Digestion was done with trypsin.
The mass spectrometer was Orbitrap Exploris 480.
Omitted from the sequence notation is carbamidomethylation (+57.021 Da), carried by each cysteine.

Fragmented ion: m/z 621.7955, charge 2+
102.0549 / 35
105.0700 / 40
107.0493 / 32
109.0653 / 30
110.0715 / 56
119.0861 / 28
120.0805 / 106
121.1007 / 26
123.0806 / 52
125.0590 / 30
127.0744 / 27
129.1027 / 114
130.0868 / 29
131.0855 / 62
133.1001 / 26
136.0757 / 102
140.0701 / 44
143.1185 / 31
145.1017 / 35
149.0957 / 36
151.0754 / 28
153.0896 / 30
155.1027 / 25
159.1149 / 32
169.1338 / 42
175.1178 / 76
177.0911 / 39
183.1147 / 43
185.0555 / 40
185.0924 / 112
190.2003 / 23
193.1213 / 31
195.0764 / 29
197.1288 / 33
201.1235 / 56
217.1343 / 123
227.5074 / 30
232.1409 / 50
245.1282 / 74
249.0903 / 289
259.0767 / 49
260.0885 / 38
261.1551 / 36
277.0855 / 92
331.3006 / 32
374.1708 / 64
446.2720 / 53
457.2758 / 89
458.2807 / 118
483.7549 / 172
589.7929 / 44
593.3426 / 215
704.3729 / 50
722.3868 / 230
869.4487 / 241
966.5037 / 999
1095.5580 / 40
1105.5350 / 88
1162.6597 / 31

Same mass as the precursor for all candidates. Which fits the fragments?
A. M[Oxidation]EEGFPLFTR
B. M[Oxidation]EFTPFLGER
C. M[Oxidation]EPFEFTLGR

C

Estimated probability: 99%
Interpreted peaks: imm E at 102.0549 | imm F at 120.0805 | y1 at 175.1178 | internal-PF-CO at 217.1343 | y2 at 232.1409 | internal-PF at 245.1282 | a2 at 249.0903 | b2-H2O at 259.0767 | b2 at 277.0855 | internal-EPF at 374.1708 | y4 at 446.2720 | y8^2 at 483.7549 | prec-CH4SO^2 at 589.7929 | y5 at 593.3426 | y6-H2O at 704.3729 | y6 at 722.3868 | y7 at 869.4487 | y8 at 966.5037 | y9 at 1095.5580